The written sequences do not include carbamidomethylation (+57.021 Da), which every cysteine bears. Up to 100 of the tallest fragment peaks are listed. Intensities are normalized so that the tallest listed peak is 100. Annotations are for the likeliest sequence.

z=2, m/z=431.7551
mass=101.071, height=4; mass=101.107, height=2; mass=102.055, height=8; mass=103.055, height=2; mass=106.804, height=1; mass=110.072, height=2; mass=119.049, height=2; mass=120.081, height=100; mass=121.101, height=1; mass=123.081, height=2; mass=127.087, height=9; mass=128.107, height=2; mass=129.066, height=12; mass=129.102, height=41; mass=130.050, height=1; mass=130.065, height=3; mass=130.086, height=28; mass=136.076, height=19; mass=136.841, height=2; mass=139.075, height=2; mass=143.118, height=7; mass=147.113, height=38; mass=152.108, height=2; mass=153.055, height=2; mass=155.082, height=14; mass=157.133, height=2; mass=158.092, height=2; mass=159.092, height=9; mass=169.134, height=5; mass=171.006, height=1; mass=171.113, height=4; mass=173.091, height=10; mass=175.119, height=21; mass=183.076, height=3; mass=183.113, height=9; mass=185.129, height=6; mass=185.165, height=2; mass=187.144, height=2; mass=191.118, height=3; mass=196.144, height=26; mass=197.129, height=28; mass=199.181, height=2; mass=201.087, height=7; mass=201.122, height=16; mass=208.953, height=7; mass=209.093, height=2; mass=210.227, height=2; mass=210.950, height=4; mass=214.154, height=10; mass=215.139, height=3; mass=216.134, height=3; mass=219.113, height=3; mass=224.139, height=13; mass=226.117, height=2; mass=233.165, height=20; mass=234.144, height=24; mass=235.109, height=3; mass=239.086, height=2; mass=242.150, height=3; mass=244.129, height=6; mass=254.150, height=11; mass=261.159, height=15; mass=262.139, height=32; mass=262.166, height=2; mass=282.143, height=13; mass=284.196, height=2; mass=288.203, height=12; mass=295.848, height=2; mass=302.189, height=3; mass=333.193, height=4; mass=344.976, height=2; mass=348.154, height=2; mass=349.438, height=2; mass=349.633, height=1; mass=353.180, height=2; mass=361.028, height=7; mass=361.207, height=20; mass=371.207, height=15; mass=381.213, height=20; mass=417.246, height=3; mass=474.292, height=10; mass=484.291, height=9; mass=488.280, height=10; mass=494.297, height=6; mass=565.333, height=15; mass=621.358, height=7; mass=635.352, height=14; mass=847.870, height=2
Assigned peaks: 101.07 (a1), 101.11 (K immonium), 120.08 (F immonium), 129.10 (y1-H2O), 130.09 (y1-NH3), 147.11 (y1), 214.15 (a2), 224.14 (b2-H2O), 242.15 (b2), 244.13 (y2-H2O), 262.14 (y2), 361.21 (y3), 371.21 (b3-H2O), 474.29 (y4), 484.29 (b4-H2O), 621.36 (y5)
Sequence: QIFIVDK (prob. 98%)
Modifications: none; Chemical formula: C41H67N9O11; Monoisotopic mass: 861.4960 Da; Precursor mass error: -0.4 ppm; Explained intensity: 42%; Species: Phaeodactylum tricornutum; Neutral mass: 861.496 Da; Order not fixed by the main ion series: Q1-I2

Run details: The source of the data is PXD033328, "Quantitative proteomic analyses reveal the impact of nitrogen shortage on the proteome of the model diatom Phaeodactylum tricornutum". Organism(s): Phaeodactylum tricornutum. Sample details: strain: Pt1 CCMP2561; material: cells; time: 7 days. Digestion enzyme: trypsin. Instrument: Q Exactive HF, HCD.